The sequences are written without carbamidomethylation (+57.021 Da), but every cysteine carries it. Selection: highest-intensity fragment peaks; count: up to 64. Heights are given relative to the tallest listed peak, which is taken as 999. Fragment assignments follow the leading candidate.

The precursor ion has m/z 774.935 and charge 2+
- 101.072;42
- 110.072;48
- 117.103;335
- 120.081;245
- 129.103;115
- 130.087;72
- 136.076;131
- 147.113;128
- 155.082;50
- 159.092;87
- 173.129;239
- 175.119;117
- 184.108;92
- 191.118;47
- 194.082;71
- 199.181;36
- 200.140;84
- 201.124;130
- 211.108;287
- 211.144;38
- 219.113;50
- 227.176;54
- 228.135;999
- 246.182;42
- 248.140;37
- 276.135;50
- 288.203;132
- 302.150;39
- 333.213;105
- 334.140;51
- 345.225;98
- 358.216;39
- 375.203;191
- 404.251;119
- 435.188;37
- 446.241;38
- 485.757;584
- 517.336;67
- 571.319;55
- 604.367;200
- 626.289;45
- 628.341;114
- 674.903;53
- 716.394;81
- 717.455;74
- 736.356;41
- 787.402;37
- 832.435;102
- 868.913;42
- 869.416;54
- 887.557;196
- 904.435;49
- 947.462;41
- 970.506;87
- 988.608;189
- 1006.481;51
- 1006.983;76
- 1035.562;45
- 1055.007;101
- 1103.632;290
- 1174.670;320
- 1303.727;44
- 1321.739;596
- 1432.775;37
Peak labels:
ion	m/z
y1	147.11
y2	246.18
y3	333.21
y4	404.25
y5	517.34
y6	604.37
y7	717.46
y9	887.56
y10	988.61
y11	1103.63
y12	1174.67
y13	1321.74
b2	228.14
b3	375.20
b4	446.24
y1-H2O	129.10
y1-NH3	130.09
y13-H2O	1303.73
y14-NH3	1432.78
y14-H2O 2+	716.39
b2-NH3	211.11
a2	200.14
int LS-CO	173.13
int FA-CO	191.12
int LS	201.12
int FA	219.11
int QF-CO	248.14
int QF	276.14
int FAD	334.14
int FADT	435.19
imm Q	101.07
imm F	120.08
Peptide matches:
* VQFADTLGLSLASVK [near certain, 99%]
Modified residues: none | Calculated monoisotopic mass: 1547.8559 Da | Cleavages seen: 12 of 14 | Protein match: Protein phosphatase 1 regulatory subunit 3G (PPP1R3G, B7ZBB8) | Location: 132-146 | Protein's organism: Homo sapiens | Stretches of unproven order: V1-Q2, L7-G8

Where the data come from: The sample was taken from Homo sapiens. Conditions of this sample: material: bladder tissue; method: LC-MS/MS, Q Exactive HF. Proteins were digested with trypsin. Fragmentation by HCD.